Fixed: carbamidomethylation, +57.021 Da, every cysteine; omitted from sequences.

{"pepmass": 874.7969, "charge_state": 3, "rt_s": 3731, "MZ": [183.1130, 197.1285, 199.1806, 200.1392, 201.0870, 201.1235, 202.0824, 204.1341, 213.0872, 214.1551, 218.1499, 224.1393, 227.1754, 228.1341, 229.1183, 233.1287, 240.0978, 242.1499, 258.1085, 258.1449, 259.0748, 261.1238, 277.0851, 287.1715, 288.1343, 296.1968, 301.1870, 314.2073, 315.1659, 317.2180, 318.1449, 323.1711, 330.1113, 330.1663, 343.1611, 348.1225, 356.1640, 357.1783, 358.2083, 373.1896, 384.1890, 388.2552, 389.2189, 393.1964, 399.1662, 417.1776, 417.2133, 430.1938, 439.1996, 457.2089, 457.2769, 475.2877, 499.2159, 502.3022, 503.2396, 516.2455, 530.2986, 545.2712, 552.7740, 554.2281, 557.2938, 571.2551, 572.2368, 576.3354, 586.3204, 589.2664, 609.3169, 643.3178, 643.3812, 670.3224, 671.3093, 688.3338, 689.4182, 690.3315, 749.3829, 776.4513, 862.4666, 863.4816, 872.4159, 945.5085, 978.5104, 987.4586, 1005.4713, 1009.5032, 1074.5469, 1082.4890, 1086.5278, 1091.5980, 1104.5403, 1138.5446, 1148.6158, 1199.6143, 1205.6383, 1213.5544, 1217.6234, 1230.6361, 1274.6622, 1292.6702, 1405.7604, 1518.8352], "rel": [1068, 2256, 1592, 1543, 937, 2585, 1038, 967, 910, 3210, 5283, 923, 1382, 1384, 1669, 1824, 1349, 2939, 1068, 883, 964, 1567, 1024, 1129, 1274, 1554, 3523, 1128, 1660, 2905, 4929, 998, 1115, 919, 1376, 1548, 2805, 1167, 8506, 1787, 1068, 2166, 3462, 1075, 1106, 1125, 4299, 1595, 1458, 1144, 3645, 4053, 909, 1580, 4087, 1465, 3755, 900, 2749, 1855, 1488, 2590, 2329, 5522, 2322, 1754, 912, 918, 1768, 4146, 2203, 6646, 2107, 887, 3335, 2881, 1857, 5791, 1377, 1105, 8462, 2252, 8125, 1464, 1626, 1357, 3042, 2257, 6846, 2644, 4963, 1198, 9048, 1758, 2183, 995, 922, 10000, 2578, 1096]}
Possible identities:
1. QLMTDVPYGVLLSGGLDSSITSAVAK	confident, 99%
Formula: C115H192N28O39S | Precursor mass error: +2.5 ppm | Explained intensity: 70% | Bond coverage: 20 of 25 | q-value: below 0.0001 | Observed mass: 2621.369 Da | Order not fixed by the main ion series: Q1-L2, T4-D5, P7-G9, A25-K26
Peak labels: 197.13 (internal-VP); 199.18 (internal-LL-CO); 200.14 (y(2)-H2O); 201.12 (y(2)-NH3); 202.08 (internal-SGG); 214.16 (a(2)); 218.15 (y(2)); 224.14 (b(2)-H2O); 227.18 (internal-LL); 228.13 (internal-GGL); 229.12 (internal-LD); 233.13 (internal-PY-CO); 242.15 (b(2)); 258.14 (internal-LSG); 261.12 (internal-PY); 296.20 (internal-LLS-H2O); 314.21 (internal-LLS); 315.17 (internal-LSGG); 317.22 (y(3)); 318.14 (internal-PYG); 330.11 (internal-MTD-H2O); 343.16 (internal-GGLD); 348.12 (internal-MTD); 356.16 (b(3)-NH3); 373.19 (b(3)); 388.26 (y(4)); 417.21 (internal-VPYG); 457.21 (b(4)-NH3); 457.28 (y(5)-H2O); 475.29 (y(5)); 530.30 (internal-PYGVL); 571.26 (b(5)-H2O); 572.24 (b(5)-NH3); 576.34 (y(6)); 589.27 (b(5)); 643.38 (internal-PYGVLL); 670.32 (b(6)-H2O); 671.31 (b(6)-NH3); 688.33 (b(6)); 689.42 (y(7)); 776.45 (y(8)); 863.48 (y(9)); 978.51 (y(10)); 987.46 (b(9)-H2O); 1005.47 (b(9)); 1086.53 (b(10)-H2O); 1091.60 (y(11)); 1104.54 (b(10)); 1148.62 (y(12)); 1199.61 (b(11)-H2O); 1205.64 (y(13)); 1217.62 (b(11)); 1274.66 (y(14)-H2O); 1292.67 (y(14)); 1405.76 (y(15)); 1518.84 (y(16))

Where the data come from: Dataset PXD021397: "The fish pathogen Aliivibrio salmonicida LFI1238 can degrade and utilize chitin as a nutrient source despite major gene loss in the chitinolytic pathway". Derived from Aliivibrio salmonicida LFI1238. Conditions of this sample: strain: LFI1238; medium: minimal medium with 1% beta-chitin as sole carbon source; time: mid-exponential phase. enzyme=trypsin. Peptides were fragmented with HCD and the spectra were recorded on Q Exactive.